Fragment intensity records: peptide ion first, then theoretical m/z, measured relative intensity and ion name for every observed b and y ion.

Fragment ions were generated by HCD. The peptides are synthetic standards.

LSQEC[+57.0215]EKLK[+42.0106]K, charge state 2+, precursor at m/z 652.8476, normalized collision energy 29
147.113=0.22 [y1]
201.123=0.11 [b2]
317.218=0.25 [y2]
329.182=0.04 [b3]
424.239=0.03 [y6^2]
430.302=0.16 [y3]
458.225=0.09 [b4]
488.760=0.05 [y7^2]
552.790=0.40 [y8^2]
558.397=0.13 [y4]
579.795=0.02 [b9^2]
596.306=1.00 [y9^2]
618.255=0.04 [b5]
687.440=0.12 [y5]
747.298=0.05 [b6]
847.471=0.33 [y6]
875.393=0.06 [b7]
976.513=0.40 [y7]
988.477=0.12 [b8]
1104.572=0.12 [y8]
1158.582=0.15 [b9]
1191.604=0.11 [y9]

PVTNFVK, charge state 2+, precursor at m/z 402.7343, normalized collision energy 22
147.113=0.14 [y1]
197.128=0.25 [b2]
246.181=0.03 [y2]
298.176=0.02 [b3]
393.250=0.02 [y3]
412.219=0.04 [b4]
507.293=0.04 [y4]
559.287=0.15 [b5]
608.340=1.00 [y5]
658.356=0.04 [b6]
707.409=0.42 [y6]

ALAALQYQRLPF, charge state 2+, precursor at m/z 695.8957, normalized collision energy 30
185.128=0.53 [b2]
256.166=0.81 [b3]
263.139=1.00 [y2]
327.203=0.56 [b4]
376.223=0.06 [y3]
440.287=0.15 [b5]
476.256=0.04 [y7^2]
508.288=0.13 [b9^2]
532.324=0.22 [y4]
568.345=0.04 [b6]
660.383=0.30 [y5]
731.409=0.03 [b7]
823.446=0.60 [y6]
951.505=0.67 [y7]
1015.568=0.24 [b9]
1064.589=0.39 [y8]
1128.652=0.44 [b10]
1135.626=0.20 [y9]
1206.663=0.22 [y10]

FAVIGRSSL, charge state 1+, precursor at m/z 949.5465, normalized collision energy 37
132.102=0.03 [y1]
219.113=1.00 [b2]
318.181=0.65 [b3]
488.287=0.06 [b5]
519.289=0.08 [y5]
632.373=0.06 [y6]
644.388=0.19 [b6]
731.420=0.06 [b7]
818.452=0.08 [b8]

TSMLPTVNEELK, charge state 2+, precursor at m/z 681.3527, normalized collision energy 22
189.087=0.04 [b2]
320.127=0.29 [b3]
433.212=0.27 [b4]
465.251=0.14 [y8^2]
521.793=0.07 [y9^2]
587.313=0.04 [y10^2]
632.325=0.03 [y5]
832.441=0.02 [y7]
929.494=1.00 [y8]
1042.578=0.08 [y9]
1173.618=0.04 [y10]

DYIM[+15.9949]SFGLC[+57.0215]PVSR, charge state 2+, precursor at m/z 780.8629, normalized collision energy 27
175.119=0.07 [y1]
262.151=0.15 [y2]
279.098=0.48 [b2]
361.219=0.02 [y3]
392.182=0.32 [b3]
458.272=0.58 [y4]
468.242=0.01 [y8^2]
539.217=0.19 [b4]
585.276=0.13 [y10^2]
618.303=0.55 [y5]
626.249=0.06 [b5]
641.818=0.16 [y11^2]
731.387=0.18 [y6]
773.317=0.03 [b6]
788.408=1.00 [y7]
830.339=0.05 [b7]
935.477=0.43 [y8]
943.423=0.04 [b8]
1022.509=0.87 [y9]
1103.454=0.02 [b9]
1169.544=0.48 [y10]
1282.628=0.05 [y11]

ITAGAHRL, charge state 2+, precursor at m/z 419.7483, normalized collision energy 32
215.139=0.15 [b2]
248.653=0.03 [y4^2]
277.164=0.13 [y5^2]
288.203=0.05 [y2]
312.682=0.18 [y6^2]
354.201=0.03 [b7^2]
363.206=0.16 [y7^2]
425.262=0.12 [y3]
496.299=0.09 [y4]
553.320=0.59 [y5]
624.358=1.00 [y6]
707.395=0.04 [b7]
725.405=0.70 [y7]

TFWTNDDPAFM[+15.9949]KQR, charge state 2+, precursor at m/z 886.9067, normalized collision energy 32
175.119=0.16 [y1]
249.123=0.38 [b2]
303.178=0.17 [y2]
431.272=0.11 [y3]
435.203=0.20 [b3]
447.237=0.17 [y7^2]
504.750=0.03 [y8^2]
536.250=0.09 [b4]
562.264=0.02 [y9^2]
578.308=0.10 [y4]
619.285=0.06 [y10^2]
669.809=0.13 [y11^2]
725.376=0.08 [y5]
762.849=0.20 [y12^2]
765.320=0.02 [b6]
796.413=0.06 [y6]
836.383=0.02 [y13^2]
880.347=0.03 [b7]
893.466=1.00 [y7]
1008.493=0.18 [y8]
1123.520=0.11 [y9]
1237.563=0.18 [y10]
1338.611=0.21 [y11]
1524.690=0.05 [y12]

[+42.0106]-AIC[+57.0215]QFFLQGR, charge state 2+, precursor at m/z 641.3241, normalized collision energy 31
175.119=0.13 [y1]
227.139=0.32 [b2]
232.140=0.57 [y2]
360.199=0.52 [y3]
387.170=0.21 [b3]
448.243=0.03 [y7^2]
473.283=0.57 [y4]
515.228=0.19 [b4]
528.258=0.34 [y8^2]
584.800=0.07 [y9^2]
620.352=0.79 [y5]
662.297=0.44 [b5]
767.420=1.00 [y6]
809.365=0.05 [b6]
895.478=0.81 [y7]
1055.509=0.60 [y8]
1168.593=0.01 [y9]

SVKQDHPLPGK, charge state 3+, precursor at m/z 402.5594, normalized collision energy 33
147.113=0.19 [y1]
187.108=0.11 [b2]
204.134=0.22 [y2]
256.166=0.12 [y5^2]
301.187=1.00 [y3]
324.695=0.02 [y6^2]
348.177=0.05 [b6^2]
396.704=0.03 [b7^2]
414.271=0.07 [y4]
443.261=0.02 [b4]
446.238=0.03 [y8^2]
453.246=0.03 [b8^2]
501.772=0.02 [b9^2]
510.285=0.10 [y9^2]
511.324=0.13 [y5]
558.288=0.04 [b5]
648.383=0.02 [y6]
695.347=0.14 [b6]
763.410=0.02 [y7]
891.468=0.04 [y8]
905.484=0.02 [b8]

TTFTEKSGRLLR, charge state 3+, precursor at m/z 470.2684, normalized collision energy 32
175.119=0.07 [y1]
203.103=0.09 [b2]
288.203=0.01 [y2]
351.224=0.03 [y6^2]
401.287=0.02 [y3]
415.272=0.12 [y7^2]
479.793=0.13 [y8^2]
530.317=0.54 [y9^2]
603.851=1.00 [y10^2]
654.375=0.19 [y11^2]
701.442=0.01 [y6]

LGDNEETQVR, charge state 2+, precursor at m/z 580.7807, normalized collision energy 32
171.113=0.23 [b2]
175.119=0.28 [y1]
274.187=0.22 [y2]
286.140=0.20 [b3]
400.183=0.08 [b4]
402.246=0.23 [y3]
438.215=0.03 [y7^2]
495.728=0.01 [y8^2]
503.294=0.80 [y4]
524.239=0.01 [y9^2]
529.225=0.07 [b5]
632.336=1.00 [y5]
658.268=0.02 [b6]
761.379=0.48 [y6]
875.422=0.44 [y7]
990.449=0.36 [y8]
1047.470=0.95 [y9]

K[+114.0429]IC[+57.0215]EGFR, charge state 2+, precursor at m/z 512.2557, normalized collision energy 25
175.119=0.07 [y1]
322.187=0.02 [y2]
356.229=0.24 [b2]
379.209=0.14 [y3]
508.251=0.16 [y4]
516.260=0.07 [b3]
645.302=0.05 [b4]
668.282=1.00 [y5]
702.324=0.01 [b5]
781.366=0.15 [y6]
849.392=0.03 [b6]